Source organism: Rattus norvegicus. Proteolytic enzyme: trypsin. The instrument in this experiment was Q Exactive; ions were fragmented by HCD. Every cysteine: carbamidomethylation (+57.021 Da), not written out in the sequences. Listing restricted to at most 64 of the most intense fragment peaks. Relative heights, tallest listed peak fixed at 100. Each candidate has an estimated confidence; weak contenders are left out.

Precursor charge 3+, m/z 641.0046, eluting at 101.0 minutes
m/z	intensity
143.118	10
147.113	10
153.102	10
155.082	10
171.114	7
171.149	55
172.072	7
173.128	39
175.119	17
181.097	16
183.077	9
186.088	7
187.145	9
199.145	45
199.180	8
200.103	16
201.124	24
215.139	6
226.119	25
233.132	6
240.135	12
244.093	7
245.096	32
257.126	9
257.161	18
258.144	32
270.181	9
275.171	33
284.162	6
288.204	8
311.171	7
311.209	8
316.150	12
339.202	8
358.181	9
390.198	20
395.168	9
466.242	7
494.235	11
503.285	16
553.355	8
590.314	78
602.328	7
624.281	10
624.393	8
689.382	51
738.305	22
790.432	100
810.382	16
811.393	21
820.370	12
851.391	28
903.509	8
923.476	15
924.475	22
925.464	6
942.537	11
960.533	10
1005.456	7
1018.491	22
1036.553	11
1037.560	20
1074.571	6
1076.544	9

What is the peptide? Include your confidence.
{"VVAQGFSSANGITVSLDQK": 0.99}

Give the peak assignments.
  790.43 y7
  590.31 y5
  171.15 a2
  689.38 y6
  199.15 b2
  173.13 int(TV-28)
  275.17 y2
  258.14 y2-17
  201.12 int(TV)
  1018.49 b11
  390.20 y3
  257.16 y2-18
  200.10 int(AQ)
  503.29 y4
  316.15 int(SLD)
  147.11 y1
  960.53 y9
  143.12 int(VA-28)
  187.15 int(IT-28)
  257.13 int(AQG)
  270.18 b3
  903.51 y8
  172.07 int(NG)
  602.33 b6
  186.09 int(QG)
  171.11 int(VA)
  244.09 int(DQ)
  1074.57 y10
  215.14 int(IT)

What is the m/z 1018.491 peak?
Identity of m/z 1018.491: b11 - the first 11 residues (VVAQGFSSANG), charge 1+.

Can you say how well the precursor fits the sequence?
Theoretical m/z = 641.0057, thus error = -1.7 ppm.